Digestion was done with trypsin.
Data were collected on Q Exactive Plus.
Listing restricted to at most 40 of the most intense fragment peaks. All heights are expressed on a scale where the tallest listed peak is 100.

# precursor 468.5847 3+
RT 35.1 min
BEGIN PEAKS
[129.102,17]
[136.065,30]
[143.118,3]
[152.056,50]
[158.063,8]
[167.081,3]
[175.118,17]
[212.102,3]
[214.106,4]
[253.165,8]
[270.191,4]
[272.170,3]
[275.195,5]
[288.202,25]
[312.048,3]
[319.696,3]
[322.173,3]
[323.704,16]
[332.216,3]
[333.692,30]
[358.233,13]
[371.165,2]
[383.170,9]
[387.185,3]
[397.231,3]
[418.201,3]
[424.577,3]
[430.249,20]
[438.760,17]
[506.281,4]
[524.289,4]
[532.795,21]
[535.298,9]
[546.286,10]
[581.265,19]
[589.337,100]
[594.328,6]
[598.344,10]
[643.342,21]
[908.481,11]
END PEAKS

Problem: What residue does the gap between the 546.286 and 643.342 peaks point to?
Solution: It works out to 97.056, which fits proline (P) (residue mass 97.053).

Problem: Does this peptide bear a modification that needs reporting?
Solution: Yes, phosphorylation on S6.

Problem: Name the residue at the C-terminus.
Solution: Arginine, written R.

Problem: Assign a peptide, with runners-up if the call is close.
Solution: KLRPVS[Phospho]PEEIR [99%]

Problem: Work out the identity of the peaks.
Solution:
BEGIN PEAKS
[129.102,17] [?]
[136.065,30] [?]
[143.118,3] [?]
[152.056,50] [?]
[158.063,8] [?]
[167.081,3] [?]
[175.118,17] [y1]
[212.102,3] [?]
[214.106,4] [?]
[253.165,8] [?]
[270.191,4] [y2-H2O]
[272.170,3] [?]
[275.195,5] [?]
[288.202,25] [y2]
[312.048,3] [?]
[319.696,3] [?]
[322.173,3] [y5 2+]
[323.704,16] [?]
[332.216,3] [b6-H3PO4 2+]
[333.692,30] [?]
[358.233,13] [?]
[371.165,2] [?]
[383.170,9] [?]
[387.185,3] [?]
[397.231,3] [?]
[418.201,3] [?]
[424.577,3] [?]
[430.249,20] [?]
[438.760,17] [?]
[506.281,4] [?]
[524.289,4] [?]
[532.795,21] [y9-H3PO4 2+]
[535.298,9] [?]
[546.286,10] [y4]
[581.265,19] [?]
[589.337,100] [y10-H3PO4 2+]
[594.328,6] [?]
[598.344,10] [?]
[643.342,21] [y5]
[908.481,11] [y8-H3PO4]
END PEAKS

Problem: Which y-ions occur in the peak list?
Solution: y1, y2, y4 and y5.